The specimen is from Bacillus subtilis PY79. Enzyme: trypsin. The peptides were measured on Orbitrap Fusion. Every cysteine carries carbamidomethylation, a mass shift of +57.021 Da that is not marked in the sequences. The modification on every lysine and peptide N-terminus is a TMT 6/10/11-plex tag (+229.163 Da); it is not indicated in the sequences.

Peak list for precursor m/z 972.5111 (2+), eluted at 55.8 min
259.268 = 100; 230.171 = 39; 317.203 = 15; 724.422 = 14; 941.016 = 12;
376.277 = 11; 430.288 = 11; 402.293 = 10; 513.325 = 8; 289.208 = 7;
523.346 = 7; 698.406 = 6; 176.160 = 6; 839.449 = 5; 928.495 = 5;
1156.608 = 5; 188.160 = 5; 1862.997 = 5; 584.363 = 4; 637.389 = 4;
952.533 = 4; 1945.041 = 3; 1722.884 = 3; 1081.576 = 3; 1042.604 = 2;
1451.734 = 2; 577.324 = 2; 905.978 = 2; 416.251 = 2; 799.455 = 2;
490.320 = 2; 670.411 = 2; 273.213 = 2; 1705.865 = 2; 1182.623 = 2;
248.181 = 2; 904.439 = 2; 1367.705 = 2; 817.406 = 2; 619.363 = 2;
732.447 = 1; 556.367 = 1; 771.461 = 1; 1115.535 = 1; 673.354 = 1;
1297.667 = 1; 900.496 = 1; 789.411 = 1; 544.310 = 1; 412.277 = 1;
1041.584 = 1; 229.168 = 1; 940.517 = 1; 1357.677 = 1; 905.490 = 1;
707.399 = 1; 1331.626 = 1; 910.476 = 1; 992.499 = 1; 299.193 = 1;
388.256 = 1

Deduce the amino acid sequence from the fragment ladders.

Precursor: m/z 972.5111; charge: 2+; neutral mass: 1943.008 Da.

In the y series, reading runs from the C-terminus and begins at water plus a proton (19.018):
y1 376.277: +357.259 = K(+229.16)
y2 523.346: +147.069 = F
y3 637.389: +114.043 = N
y4 724.422: +87.033 = S
y5 839.449: +115.027 = D
y6 952.533: +113.084 = L/I
y7 1081.576: +129.043 = E
y8 1182.623: +101.047 = T
y10 1367.705: +185.082 = possibly A + N, or G + Q
Gap between the last y ion and the whole peptide (MH+): 576.31 = an unread stretch

b ions in order from the N-terminus, measured from a proton (1.007):
b1 317.203: +316.196 = S with the terminal +229.16
b2 430.288: +113.085 = L/I
b3 577.324: +147.036 = M(+15.99)
b 992.499: +415.175 = an unread stretch

The steps fix SLM[Oxidation]<gap 185.082>TELDSNFK, where a mass stands for residues that they leave open. Any L could be I.

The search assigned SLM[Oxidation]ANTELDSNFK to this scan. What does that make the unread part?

AN accounts for the 185.082 gap (calc. 185.080).
Whole peptide: calculated 1943.008 Da, measured 1943.008.

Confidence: very high
Interpreted peaks: y1+ (376.277) | y2+ (523.346) | y3+ (637.389) | y4+ (724.422) | y5+ (839.449) | y6+ (952.533) | y7+ (1081.576) | y8+ (1182.623) | y10+ (1367.705) | b1+ (317.203) | b2+ (430.288) | b3+ (577.324) | b7+ (992.499) | y4-NH3+ (707.399) | b2-H2O+ (412.277) | b3-CH4SO+ (513.325) | b4-CH4SO+ (584.363) | b5-CH4SO+ (698.406) | b6-CH4SO+ (799.455) | b7-CH4SO+ (928.495) | b8-CH4SO+ (1041.584) | b9-CH4SO+ (1156.608) | b11-CH4SO+ (1357.677) | a1+ (289.208) | a2+ (402.293) | p-CH4SO++ (940.517) | cleaved tag (230.171)